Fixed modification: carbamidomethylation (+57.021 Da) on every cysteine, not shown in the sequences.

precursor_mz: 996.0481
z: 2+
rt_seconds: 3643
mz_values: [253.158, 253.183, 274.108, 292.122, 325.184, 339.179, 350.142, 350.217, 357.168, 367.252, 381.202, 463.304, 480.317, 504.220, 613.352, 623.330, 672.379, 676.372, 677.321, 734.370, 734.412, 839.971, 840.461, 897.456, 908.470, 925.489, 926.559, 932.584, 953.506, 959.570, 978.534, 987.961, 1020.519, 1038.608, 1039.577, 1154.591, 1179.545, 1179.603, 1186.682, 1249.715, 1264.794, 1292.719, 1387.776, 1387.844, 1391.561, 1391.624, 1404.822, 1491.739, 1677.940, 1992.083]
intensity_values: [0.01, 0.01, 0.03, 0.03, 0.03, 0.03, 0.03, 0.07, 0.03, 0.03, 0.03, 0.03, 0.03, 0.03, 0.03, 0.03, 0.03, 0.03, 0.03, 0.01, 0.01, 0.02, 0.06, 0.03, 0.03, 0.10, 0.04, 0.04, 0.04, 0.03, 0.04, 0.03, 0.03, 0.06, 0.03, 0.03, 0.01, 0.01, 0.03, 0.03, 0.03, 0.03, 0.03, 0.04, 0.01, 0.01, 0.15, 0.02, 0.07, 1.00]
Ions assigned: y6 = 672.379, y10 = 1038.608, y13 +PIR = 1404.822, y16 +TGD = 1677.940, b9 = 953.506, y9-17 = 908.470
Plausible peptides:
* VVDTGDPIRIPVGPETLGR | 60%
Measured neutral mass: 1990.082 Da

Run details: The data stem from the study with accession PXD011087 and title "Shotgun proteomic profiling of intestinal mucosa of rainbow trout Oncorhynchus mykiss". The sample comes from Oncorhynchus mykiss. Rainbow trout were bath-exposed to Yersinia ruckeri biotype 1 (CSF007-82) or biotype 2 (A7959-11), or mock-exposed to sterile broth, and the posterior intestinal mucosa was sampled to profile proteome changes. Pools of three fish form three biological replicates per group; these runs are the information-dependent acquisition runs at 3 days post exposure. Recorded for this sample: material: posterior intestinal mucosa; treatment: mock exposure (sterile tryptic soya broth); time: 3 days post exposure; extract: FASP tryptic digest. Proteolysis: trypsin. The mass spectrometer was TripleTOF 5600.